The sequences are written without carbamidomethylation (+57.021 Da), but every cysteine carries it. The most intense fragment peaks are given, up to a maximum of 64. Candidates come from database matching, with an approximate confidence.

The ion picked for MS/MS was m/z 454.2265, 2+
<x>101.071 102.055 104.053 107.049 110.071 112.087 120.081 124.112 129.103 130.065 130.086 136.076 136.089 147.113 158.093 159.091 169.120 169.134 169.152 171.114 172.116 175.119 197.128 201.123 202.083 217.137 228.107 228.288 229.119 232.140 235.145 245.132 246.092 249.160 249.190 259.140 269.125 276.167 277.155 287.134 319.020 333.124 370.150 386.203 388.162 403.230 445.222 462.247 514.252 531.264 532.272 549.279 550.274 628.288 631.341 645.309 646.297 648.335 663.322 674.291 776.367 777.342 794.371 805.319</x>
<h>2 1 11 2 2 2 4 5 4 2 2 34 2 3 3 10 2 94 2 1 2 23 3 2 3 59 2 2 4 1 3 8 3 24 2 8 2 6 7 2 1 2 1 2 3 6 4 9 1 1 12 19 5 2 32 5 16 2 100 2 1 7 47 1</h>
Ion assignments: y5 (663.32), a2 (217.14), y6 (794.37), y1 (175.12), y4 (549.28), y5-NH3 (646.30), Imm-M (104.05), Imm-W (159.09), y3 (462.25), b2 (245.13), y2-NH3 (259.14), y6-NH3 (777.34), y2 (276.17), y5-H2O (645.31), p-H2O 2+ (445.22), internal NSW (388.16), internal MN (246.09), internal NS (202.08), y1-NH3 (158.09), Imm-R-NH3 (112.09), internal MNS (333.12), internal NSW-H2O (370.15), y4-H2O (531.26)
Top hit: LMNSWTR
Confidence in the match: high, 99%
Runners-up: nothing close
Mods: none
Monoisotopic mass: 906.4382 Da
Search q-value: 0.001
Stretches of unproven order: none

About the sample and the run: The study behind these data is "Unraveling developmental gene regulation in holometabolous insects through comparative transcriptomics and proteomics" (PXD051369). The material is from Bombyx mori. The digest was prepared with trypsin. These are HCD spectra acquired on Orbitrap Exploris 480.